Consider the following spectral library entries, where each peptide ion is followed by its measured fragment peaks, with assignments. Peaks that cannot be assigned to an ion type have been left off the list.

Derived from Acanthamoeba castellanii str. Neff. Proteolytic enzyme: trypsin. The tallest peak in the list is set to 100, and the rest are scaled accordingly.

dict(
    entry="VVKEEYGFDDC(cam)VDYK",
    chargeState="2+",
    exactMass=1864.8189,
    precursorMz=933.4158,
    peakList={
    1667.690: (100, "y13+"),
    129.102: (91, "y1-H2O+"),
    1281.509: (60, "y10+"),
    1118.442: (54, "y9+"),
    310.176: (37, "y2+"),
    1539.598: (31, "y12+"),
    1410.556: (24, "y11+"),
    456.283: (21, "b4+"),
    171.149: (21, "a2+"),
    684.296: (19, "y5+"),
    799.328: (18, "y6+"),
    147.113: (15, "y1+"),
    1766.754: (15, "y14+"),
    425.204: (14, "y3+"),
    1556.632: (14, "b13+"),
    914.351: (14, "y7+"),
    136.076: (13, "immonium Y"),
    585.326: (11, "b5+"),
    1061.416: (10, "y8+"),
    748.383: (8, "b6+"),
    130.086: (8, "y1-NH3+"),
    199.144: (8, "b2+"),
    1392.520: (7, "y11-H2O+"),
    228.171: (7, "internal VK"),
    438.270: (6, "b4-H2O+"),
    240.135: (6, "internal KE-H2O"),
    387.188: (5, "internal KEE"),
    327.240: (5, "b3+"),
    258.145: (5, "internal KE"),
    825.838: (3, "y13-NH3++"),
    1182.512: (3, "b10+"),
    1441.645: (3, "b12+"),
    375.134: (3, "internal DC(cam)V"),
    357.213: (3, "internal VKE")
}
)
Estimated confidence: 0.99

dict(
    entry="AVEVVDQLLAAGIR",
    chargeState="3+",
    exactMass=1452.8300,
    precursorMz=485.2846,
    peakList={
    487.299: (100, "y5+"),
    600.383: (75, "y6+"),
    143.118: (46, "a2+"),
    416.262: (36, "y4+"),
    171.113: (30, "b2+"),
    399.226: (21, "b4+"),
    713.466: (21, "y7+"),
    345.224: (21, "y3+"),
    201.123: (14, "internal VE-CO"),
    229.118: (12, "internal VE"),
    300.155: (12, "b3+"),
    175.119: (11, "y1+"),
    1055.612: (8, "y10+"),
    741.381: (8, "b7+"),
    498.295: (7, "b5+"),
    956.544: (6, "y9+"),
    854.456: (6, "b8+"),
    343.161: (6, "internal VDQ"),
    357.178: (5, "internal DQL"),
    244.093: (5, "internal DQ"),
    101.072: (4, "immonium Q"),
    470.274: (4, "y5-NH3+"),
    328.189: (4, "internal VEV"),
    242.150: (3, "internal QL"),
    158.093: (3, "y1-NH3+")
}
)
Estimated confidence: 0.99